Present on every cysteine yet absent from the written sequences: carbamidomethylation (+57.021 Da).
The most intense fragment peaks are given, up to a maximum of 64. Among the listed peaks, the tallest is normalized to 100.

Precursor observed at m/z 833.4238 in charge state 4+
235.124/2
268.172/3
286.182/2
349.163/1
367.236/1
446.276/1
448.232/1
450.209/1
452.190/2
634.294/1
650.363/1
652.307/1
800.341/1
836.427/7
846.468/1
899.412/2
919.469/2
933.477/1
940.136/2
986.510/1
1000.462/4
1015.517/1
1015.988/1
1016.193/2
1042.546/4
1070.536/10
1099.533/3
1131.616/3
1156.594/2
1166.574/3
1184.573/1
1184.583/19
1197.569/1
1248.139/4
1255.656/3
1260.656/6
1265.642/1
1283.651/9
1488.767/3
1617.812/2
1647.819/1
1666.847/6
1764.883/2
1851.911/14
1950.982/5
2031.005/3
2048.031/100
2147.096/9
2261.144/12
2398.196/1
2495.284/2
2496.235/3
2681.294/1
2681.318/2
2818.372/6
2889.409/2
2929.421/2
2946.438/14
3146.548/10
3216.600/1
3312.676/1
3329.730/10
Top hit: LATVGAHGEPHNVPVSFEIDEERGTIEITGR
Reliability: near certain
Formula: C144H228N42O49
Calculated monoisotopic mass: 3329.6640 Da
Matched intensity: 84%
Cleavages seen: 20 of 30
Protein: Pyridoxamine 5'-phosphate oxidase (SRIMR7_02475, A0ABY3YSN9)
Organism: Streptomyces rimosus
Precursor neutral mass: 3329.666 Da
Annotated peaks: y4 at 446.276, y8 at 846.468, y10 +ER at 1131.616, y11 +E at 1260.656, y13 +ID at 1488.767, y14 +E at 1617.812, y15 +F at 1764.883, y16 +S at 1851.911, y17 +V at 1950.982, y18 +P at 2048.031, y19 +V at 2147.096, y20 +N at 2261.144, y21 +H at 2398.196, y22 +P at 2495.284, y22(2+) at 1248.139, y24 +GE at 2681.318, y25 +H at 2818.372, y25(3+) at 940.136, y26 +A at 2889.409, y27 +G at 2946.438, y29 +TV at 3146.548, b7 at 650.363, b9 +GE at 836.427, b10 +P at 933.477, b11 +H at 1070.536, b12 +N at 1184.583, b13 +V at 1283.651, b26(3+) at 919.469, y18-NH3 at 2031.005, y18-H2O(2+) at 1015.517, y27-NH3 at 2929.421, b4-H2O at 367.236, b12-H2O at 1166.574, b13-H2O at 1265.642, a11 at 1042.546, a12 at 1156.594, a13 at 1255.656, int PHN at 349.163, int PHNV at 448.232

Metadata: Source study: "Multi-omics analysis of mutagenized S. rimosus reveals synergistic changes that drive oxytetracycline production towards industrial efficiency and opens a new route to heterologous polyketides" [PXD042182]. Sample from Streptomyces rimosus subsp. rimosus. The sample: material: cells. The digest was prepared with trypsin. Instrument for these spectra: Q Exactive HF. The peak lists were processed by MaxQuant, which moves fragments of known charge to their 1+ m/z.